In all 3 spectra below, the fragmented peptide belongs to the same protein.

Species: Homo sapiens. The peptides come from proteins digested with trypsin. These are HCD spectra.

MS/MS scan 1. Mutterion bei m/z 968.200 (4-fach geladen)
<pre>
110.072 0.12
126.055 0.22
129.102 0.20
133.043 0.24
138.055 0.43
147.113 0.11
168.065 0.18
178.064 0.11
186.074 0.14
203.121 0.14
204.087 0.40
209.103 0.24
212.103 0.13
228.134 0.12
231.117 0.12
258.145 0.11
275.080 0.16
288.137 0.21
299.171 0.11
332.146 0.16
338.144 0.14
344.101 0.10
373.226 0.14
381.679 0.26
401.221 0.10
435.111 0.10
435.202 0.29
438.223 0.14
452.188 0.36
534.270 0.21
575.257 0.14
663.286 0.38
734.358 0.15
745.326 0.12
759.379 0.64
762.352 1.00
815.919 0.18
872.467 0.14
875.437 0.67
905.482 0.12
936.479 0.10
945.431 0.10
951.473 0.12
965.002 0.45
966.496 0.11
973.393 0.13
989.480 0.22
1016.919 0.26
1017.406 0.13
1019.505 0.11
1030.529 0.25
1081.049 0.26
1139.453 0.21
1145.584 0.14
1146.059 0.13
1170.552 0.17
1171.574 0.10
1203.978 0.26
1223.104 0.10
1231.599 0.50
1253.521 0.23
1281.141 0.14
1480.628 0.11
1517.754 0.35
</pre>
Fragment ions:
H immonium: 110.07
y1-H2O+: 129.10
C(cam) immonium: 133.04
y1+: 147.11
b2+: 209.10
NP internal: 212.10
IN internal: 228.13
y2-NH3+: 258.15
NC(cam) internal: 275.08
GQL internal: 299.17
b6++: 332.15
b3+: 338.14
b7++: 381.68
NC(cam)C(cam) internal: 435.11
y3+: 435.20
b8++: 438.22
b4+: 452.19
y4+: 534.27
b10++: 575.26
b6+: 663.29
a7+: 734.36
b7-NH3+: 745.33
y12++: 759.38
b7+: 762.35
y13++: 815.92
y14++: 872.47
b8+: 875.44
y16++: 965.00
b9+: 989.48
y17++: 1030.53
y18++: 1081.05
y9+: 1170.55
y21++: 1231.60
y22++: 1281.14
y12+: 1517.75
Potential peptides:
1. AHENPNVINC(cam)C(cam)VGDETMGQLLPHLHEQLEVC(cam)QK (very strong)

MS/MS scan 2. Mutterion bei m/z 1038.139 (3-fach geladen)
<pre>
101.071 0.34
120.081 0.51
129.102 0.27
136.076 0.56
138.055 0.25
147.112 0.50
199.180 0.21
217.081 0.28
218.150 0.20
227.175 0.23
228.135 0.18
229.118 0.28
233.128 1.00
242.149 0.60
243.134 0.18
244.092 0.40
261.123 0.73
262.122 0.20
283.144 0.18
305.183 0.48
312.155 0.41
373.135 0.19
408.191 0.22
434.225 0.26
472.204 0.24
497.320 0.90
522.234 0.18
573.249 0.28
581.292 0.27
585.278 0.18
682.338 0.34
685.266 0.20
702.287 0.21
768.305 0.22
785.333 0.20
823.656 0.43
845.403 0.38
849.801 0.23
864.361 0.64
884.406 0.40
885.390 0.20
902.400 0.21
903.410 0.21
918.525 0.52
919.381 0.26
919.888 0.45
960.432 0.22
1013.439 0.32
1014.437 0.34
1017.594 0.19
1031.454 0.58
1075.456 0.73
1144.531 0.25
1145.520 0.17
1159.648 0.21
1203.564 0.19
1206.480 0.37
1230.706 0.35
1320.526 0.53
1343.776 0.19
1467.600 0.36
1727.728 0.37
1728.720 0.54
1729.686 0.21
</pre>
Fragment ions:
Q immonium: 101.07
F immonium: 120.08
y1-H2O+: 129.10
Y immonium: 136.08
y1+: 147.11
LL-CO internal: 199.18
b2+: 217.08
y2+: 218.15
LL internal: 227.18
IN internal: 228.14
VE internal: 229.12
PY-CO internal: 233.13
LQ internal: 242.15
EL internal: 243.13
NE internal: 244.09
PY internal: 261.12
y3+: 305.18
b3-H2O+: 312.16
NEE internal: 373.14
PYF internal: 408.19
y4+: 434.23
y8-NH3++: 472.20
PYFN internal: 522.23
b5+: 573.25
y5+: 581.29
y6+: 682.34
b6-NH3+: 685.27
b6+: 702.29
PYFNMD internal: 768.31
b7-H2O+: 785.33
y7+: 845.40
y14++: 864.36
b8-H2O+: 884.41
b8-NH3+: 885.39
b8+: 902.40
b8+ iso1: 903.41
y15-H2O++: 919.38
y15-NH3++: 919.89
y8+: 960.43
b9-H2O+: 1013.44
b9-NH3+: 1014.44
b9+: 1031.45
y9+: 1075.46
b10+: 1144.53
y10+: 1206.48
y11+: 1320.53
y12+: 1467.60
y14+: 1727.73
y14+ iso1: 1728.72
Potential peptides:
1. DTINEETVELLQPYFNMDDYTFESAK (very strong)

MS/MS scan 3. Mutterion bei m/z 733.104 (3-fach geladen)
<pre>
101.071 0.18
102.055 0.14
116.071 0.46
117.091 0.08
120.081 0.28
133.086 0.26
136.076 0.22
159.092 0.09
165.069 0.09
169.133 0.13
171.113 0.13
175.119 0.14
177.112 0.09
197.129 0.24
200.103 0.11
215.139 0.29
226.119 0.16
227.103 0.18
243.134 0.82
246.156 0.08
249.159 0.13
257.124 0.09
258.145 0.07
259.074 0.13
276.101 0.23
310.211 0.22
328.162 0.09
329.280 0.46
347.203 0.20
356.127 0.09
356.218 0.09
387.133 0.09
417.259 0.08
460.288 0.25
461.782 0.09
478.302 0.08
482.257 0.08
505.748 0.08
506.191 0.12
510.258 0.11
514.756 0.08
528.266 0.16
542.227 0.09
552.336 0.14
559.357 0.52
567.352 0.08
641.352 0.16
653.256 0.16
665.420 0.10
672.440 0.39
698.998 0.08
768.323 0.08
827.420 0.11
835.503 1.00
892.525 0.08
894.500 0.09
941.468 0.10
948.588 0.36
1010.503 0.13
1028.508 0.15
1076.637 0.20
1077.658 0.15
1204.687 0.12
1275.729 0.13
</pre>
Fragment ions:
Q immonium: 101.07
E immonium: 102.06
Y immonium: 136.08
PV-CO internal: 169.13
VA internal: 171.11
y1+: 175.12
PV internal: 197.13
AQ internal: 200.10
a2+: 215.14
b2+: 243.13
y2+: 246.16
QQ internal: 257.12
SVA internal: 258.15
LPV internal: 310.21
AQQ internal: 328.16
y3+: 347.20
b3+: 356.22
y4+: 460.29
b5+: 552.34
y5+: 559.36
PVLSVA internal: 567.35
b6+: 665.42
y6+: 672.44
y7+: 835.50
y8+: 948.59
y9+: 1076.64
y11+: 1275.73
Potential peptides:
1. IELPVLSVAAQQIYIVLTAR (very strong)

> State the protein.
Dynein axonemal heavy chain 8 (DNAH8, Q96JB1).